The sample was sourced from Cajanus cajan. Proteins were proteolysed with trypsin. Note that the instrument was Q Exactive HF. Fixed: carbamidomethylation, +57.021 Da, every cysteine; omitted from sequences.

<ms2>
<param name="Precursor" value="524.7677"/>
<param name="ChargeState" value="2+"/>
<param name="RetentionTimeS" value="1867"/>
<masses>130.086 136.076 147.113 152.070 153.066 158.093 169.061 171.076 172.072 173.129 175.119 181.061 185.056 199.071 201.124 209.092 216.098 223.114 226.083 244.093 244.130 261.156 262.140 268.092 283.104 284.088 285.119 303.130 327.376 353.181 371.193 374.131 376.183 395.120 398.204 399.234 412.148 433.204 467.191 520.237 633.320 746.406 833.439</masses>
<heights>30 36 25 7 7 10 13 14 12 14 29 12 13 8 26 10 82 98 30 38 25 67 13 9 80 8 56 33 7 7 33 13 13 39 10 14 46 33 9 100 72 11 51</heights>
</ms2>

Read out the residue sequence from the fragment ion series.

The precursor's neutral mass is 1047.521 Da, given m/z 524.7677 and charge 2+.

In the y series, reading runs from the C-terminus and begins at water plus a proton (19.018):
y1 147.113: +128.095 = K
y2 261.156: +114.043 = N
y3 376.183: +115.027 = D
y4 433.204: +57.021 = G
y5 520.237: +87.033 = S
y6 633.320: +113.083 = L/I
y7 746.406: +113.086 = L/I
y8 833.439: +87.033 = S
Remaining mass between the last y ion and MH+: 215.09 = tentatively N + T, or Q + S, order unknown

From a start of one proton (1.007), the b ions read from the N-terminal end:
b2 216.098: +215.091 = tentatively N + T, or Q + S, order unknown
b3 303.130: +87.032 = S

The steps fix (215.091 Da)SLLSGDNK, where a mass stands for residues that they leave open. Any L could be I.

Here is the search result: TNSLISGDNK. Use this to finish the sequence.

- TN: calculated 215.091, observed 215.091
The peptide's calculated mass is 1047.520 Da.

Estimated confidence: confident, 99%
Marked peaks: 130.09 (y1-NH3+); 147.11 (y1+); 173.13 (internal SL-CO); 199.07 (b2-NH3+); 201.12 (internal SL); 216.10 (b2+); 244.13 (y2-NH3+); 261.16 (y2+); 285.12 (b3-H2O+); 303.13 (b3+); 374.13 (internal SGDN); 376.18 (y3+); 398.20 (b4-H2O+); 433.20 (y4+); 520.24 (y5+); 633.32 (y6+); 746.41 (y7+); 833.44 (y8+)